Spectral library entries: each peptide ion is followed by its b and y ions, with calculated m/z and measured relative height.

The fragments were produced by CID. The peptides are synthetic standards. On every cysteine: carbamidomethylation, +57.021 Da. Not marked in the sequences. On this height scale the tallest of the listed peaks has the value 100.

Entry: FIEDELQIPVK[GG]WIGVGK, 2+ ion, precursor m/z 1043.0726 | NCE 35
1882.011 : 2 (b15)
1725.921 : 3 (b13)
1580.916 : 1 (y13)
1451.873 : 6 (y12)
1426.758 : 2 (b11)
1338.789 : 10 (y11)
1210.731 : 23 (y10)
1184.620 : 2 (b10)
1097.647 : 100 (y9)
1000.594 : 2 (y8)
988.499 : 22 (b8)
970.020 : 5 (b16^2+)
969.538 : 2 (y16^2+)
912.996 : 2 (y15^2+)
901.525 : 6 (y7)
875.415 : 14 (b7)
848.475 : 2 (y14^2+)
790.962 : 1 (y13^2+)
747.356 : 7 (b6)
659.388 : 8 (y6)
634.272 : 4 (b5)
505.229 : 3 (b4)
473.308 : 3 (y5)
390.202 : 1 (b3)
360.224 : 4 (y4)

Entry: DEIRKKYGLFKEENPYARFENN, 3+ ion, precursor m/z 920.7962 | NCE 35
1510.692 : 3 (y12)
1382.597 : 19 (y11)
1378.784 : 3 (b11)
1258.656 : 4 (y20^2+)
1257.642 : 20 (b20^2+)
1253.555 : 21 (y10)
1250.689 : 16 (b10)
1193.121 : 4 (b19^2+)
1124.512 : 43 (y9)
1124.063 : 12 (y18^2+)
1119.587 : 16 (b18^2+)
1103.621 : 13 (b9)
1060.016 : 7 (y17^2+)
1041.536 : 17 (b17^2+)
1010.469 : 81 (y8)
1006.018 : 11 (b16^2+)
995.968 : 15 (y16^2+)
990.537 : 4 (b8)
933.515 : 5 (b7)
913.416 : 4 (y7)
885.926 : 5 (y14^2+)
875.960 : 100 (b14^2+)
829.384 : 12 (y13^2+)
818.938 : 48 (b13^2+)
770.452 : 12 (b6)
755.850 : 7 (y12^2+)
754.417 : 31 (b12^2+)
750.353 : 9 (y6)
691.802 : 5 (y11^2+)
689.896 : 47 (b11^2+)
679.316 : 12 (y5)
642.357 : 7 (b5)
627.281 : 1 (y10^2+)
625.848 : 25 (b10^2+)
552.314 : 7 (b9^2+)
523.215 : 1 (y4)
514.262 : 5 (b4)
505.738 : 3 (y8^2+)
467.261 : 1 (b7^2+)

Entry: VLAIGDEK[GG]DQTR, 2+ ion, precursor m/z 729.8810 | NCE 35
1284.643 : 4 (b11)
1246.602 : 11 (y10)
1183.595 : 4 (b10)
1175.565 : 15 (y9)
1062.481 : 100 (y8)
1055.537 : 8 (b9)
1005.460 : 19 (y7)
940.510 : 7 (b8)
890.433 : 18 (y6)
761.390 : 15 (y5)
698.372 : 6 (b7)
680.347 : 16 (y11^2+)
623.805 : 94 (y10^2+)
588.286 : 62 (y9^2+)
569.329 : 4 (b6)
531.744 : 18 (y8^2+)
519.252 : 18 (y4)
503.233 : 4 (y7^2+)
454.302 : 2 (b5)
445.720 : 1 (y6^2+)
404.225 : 12 (y3)
397.281 : 6 (b4)
284.197 : 24 (b3)
276.167 : 4 (y2)
213.160 : 6 (b2)

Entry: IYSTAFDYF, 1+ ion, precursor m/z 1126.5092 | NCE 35
1013.425 : 4 (y8)
961.430 : 100 (b8)
850.362 : 18 (y7)
798.367 : 51 (b7)
763.330 : 27 (y6)
683.340 : 15 (b6)
662.282 : 6 (y5)
591.245 : 7 (y4)
536.271 : 14 (b5)
444.177 : 1 (y3)
364.187 : 1 (b3)
329.150 : 2 (y2)